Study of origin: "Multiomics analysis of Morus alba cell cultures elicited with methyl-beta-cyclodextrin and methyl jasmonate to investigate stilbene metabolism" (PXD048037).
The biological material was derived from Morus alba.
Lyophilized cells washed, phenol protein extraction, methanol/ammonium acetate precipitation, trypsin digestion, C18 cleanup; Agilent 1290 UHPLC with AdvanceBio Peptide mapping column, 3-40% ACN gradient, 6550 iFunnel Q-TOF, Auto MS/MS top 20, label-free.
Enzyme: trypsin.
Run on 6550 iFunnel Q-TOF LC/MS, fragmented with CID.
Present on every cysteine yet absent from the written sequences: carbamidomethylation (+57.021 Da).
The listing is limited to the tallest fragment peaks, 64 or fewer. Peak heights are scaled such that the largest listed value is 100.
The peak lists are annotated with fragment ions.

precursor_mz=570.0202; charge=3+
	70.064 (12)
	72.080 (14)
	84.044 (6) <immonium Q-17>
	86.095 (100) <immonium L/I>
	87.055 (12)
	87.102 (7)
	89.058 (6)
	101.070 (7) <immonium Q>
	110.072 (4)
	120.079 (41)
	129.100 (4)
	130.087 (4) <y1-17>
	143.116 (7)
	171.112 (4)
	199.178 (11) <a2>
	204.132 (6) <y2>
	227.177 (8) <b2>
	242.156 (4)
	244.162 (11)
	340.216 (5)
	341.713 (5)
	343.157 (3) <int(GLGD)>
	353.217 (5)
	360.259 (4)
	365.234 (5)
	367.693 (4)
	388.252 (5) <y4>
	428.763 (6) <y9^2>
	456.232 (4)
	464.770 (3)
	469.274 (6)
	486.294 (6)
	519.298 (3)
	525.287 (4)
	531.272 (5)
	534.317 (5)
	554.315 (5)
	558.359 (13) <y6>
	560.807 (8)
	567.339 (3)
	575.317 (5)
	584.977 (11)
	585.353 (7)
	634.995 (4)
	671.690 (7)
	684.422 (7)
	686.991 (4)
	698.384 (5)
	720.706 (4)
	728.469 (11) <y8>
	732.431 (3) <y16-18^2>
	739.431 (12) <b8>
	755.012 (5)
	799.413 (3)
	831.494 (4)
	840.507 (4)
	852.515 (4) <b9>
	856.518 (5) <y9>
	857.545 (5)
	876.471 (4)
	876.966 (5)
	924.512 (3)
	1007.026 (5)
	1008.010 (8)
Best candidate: ILGLGDLGIQGIGIAIGK
Confidence: highly likely, 90%
Modified residues: none
Elemental formula: C78H138N20O22
Matched intensity: 40%
Cleavages seen: 7 of 17
From protein: Malic enzyme (L484_023897, W9RFX4)
Order taken from the database: G3-G8, G11-I12, G13-I14, A15-I16, G17-K18